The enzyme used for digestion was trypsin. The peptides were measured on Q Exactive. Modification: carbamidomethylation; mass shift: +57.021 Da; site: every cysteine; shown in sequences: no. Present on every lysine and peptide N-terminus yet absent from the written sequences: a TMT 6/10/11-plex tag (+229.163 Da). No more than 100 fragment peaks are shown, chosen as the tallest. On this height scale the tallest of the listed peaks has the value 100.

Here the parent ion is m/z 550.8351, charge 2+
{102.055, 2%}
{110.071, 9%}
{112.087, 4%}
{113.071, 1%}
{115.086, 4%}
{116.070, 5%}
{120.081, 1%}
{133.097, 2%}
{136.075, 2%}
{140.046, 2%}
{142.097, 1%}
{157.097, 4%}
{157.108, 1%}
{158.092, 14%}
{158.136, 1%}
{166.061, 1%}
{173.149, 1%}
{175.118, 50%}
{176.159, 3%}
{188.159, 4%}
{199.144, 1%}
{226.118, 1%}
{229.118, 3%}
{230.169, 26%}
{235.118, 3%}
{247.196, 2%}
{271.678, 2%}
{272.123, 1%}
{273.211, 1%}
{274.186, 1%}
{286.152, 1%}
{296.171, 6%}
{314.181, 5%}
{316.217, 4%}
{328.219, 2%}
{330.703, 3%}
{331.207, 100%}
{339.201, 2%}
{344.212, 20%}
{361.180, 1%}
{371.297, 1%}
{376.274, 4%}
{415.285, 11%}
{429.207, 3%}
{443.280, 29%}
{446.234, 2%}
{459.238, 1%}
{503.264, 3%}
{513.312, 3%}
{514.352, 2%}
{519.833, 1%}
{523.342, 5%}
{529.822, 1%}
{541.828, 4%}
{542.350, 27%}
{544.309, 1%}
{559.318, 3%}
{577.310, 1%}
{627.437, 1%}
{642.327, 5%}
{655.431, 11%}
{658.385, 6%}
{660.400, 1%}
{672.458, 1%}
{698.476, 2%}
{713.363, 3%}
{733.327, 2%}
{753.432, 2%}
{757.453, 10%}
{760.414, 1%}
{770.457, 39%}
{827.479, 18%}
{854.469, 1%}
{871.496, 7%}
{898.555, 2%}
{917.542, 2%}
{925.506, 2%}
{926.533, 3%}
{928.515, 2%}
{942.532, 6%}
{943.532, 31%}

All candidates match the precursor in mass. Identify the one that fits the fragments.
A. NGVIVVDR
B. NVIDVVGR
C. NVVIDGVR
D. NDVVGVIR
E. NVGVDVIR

Candidate C: NVVIDGVR.

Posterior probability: 0.99
Explained peaks:
mz,ion
331.21,y3
175.12,y1
770.46,b5
443.28,b2
542.35,b3
230.17,cleaved tag
344.21,b1
827.48,b6
158.09,y1-17
655.43,b4
415.29,a2
757.45,y7
658.39,y6
314.18,y3-17
541.83,p-18(2+)
112.09,immonium R-17
316.22,a1
157.10,internal GV
429.21,y4-17
559.32,y5
229.12,internal ID
514.35,a3
446.23,y4
753.43,b5-17
627.44,a4
157.11,y1-18
274.19,y2
272.12,internal DGV
199.14,internal VV